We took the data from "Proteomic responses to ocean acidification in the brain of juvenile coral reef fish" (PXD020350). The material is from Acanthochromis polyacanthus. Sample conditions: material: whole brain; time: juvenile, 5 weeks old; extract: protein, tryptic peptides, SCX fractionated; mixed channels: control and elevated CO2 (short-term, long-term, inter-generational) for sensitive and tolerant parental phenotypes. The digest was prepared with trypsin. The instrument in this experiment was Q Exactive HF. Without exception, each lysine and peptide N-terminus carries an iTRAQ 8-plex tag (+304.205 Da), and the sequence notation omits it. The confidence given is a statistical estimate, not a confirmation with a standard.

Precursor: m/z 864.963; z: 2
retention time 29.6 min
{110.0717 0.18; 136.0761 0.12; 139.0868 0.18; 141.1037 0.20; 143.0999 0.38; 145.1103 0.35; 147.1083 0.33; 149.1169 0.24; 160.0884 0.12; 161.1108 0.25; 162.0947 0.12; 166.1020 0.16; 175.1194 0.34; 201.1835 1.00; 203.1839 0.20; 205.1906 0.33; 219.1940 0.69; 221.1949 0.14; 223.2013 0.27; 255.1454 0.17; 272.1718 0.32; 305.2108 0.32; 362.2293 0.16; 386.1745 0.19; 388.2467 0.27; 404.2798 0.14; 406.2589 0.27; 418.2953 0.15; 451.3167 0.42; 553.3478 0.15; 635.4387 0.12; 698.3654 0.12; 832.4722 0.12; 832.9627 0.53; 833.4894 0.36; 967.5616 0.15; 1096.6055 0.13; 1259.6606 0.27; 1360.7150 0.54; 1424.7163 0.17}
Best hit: TYETLAEM[Oxidation]VVPR (strong)
Modifications: oxidation on M8
Molecular formula: C69[13C]7H125N18[15N]O24S
Monoisotopic mass: 1727.9071 Da
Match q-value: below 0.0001
Observed mass: 1727.911 Da
Interpreted peaks: parent-64^2 (832.9627), y1 (175.1194), y2 (272.1718), cleaved tag (305.2108), y11-64 (1259.6606), b1 (406.2589), y2-17 (255.1454), y5-64 (553.3478), y9-64 (967.5616), y10-64 (1096.6055), b3 (698.3654), imm(Y) (136.0761)